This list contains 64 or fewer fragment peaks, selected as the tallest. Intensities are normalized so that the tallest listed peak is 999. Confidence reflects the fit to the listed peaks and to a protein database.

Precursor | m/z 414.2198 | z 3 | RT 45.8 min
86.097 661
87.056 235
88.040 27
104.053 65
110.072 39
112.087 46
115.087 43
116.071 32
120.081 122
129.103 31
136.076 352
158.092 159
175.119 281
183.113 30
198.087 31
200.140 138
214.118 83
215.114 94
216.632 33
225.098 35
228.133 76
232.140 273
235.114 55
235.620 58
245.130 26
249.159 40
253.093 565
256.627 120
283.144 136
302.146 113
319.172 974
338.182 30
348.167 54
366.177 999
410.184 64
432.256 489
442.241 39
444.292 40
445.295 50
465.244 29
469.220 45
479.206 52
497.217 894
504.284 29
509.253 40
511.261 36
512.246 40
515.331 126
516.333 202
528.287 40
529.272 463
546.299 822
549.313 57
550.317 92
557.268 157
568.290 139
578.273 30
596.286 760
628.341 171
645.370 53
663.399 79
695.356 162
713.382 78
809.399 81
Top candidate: DHIMVVNLSGR (moderate, 70%) / DHLMVVNLSGR (very low, 30%)
Mass alone cannot separate the I and L versions.
Observed mass: 1239.638 Da
What each peak is under the best match:
86.097: immonium L/I
87.056: immonium N
88.040: a1
104.053: immonium M
110.072: immonium H
112.087: immonium R-NH3
158.092: y1-NH3
175.119: y1
200.140: NL-CO internal
214.118: VN internal
215.114: y2-NH3
216.632: y4++
225.098: a2
228.133: NL internal
232.140: y2
245.130: IM internal
253.093: b2
302.146: y3-NH3
319.172: y3
338.182: a3
348.167: b3-H2O
366.177: b3
432.256: y4
469.220: a4
479.206: b4-H2O
497.217: b4
528.287: y5-H2O
529.272: y5-NH3
546.299: y5
568.290: a5
578.273: b5-H2O
596.286: b5
628.341: y6-NH3
645.370: y6
695.356: b6
809.399: b7

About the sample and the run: The sample comes from Paracoccus denitrificans SD1. Sample details: material: cells. Peptides were generated by digestion with trypsin. Mass spectrometer Orbitrap Exploris 480, fragmentation HCD.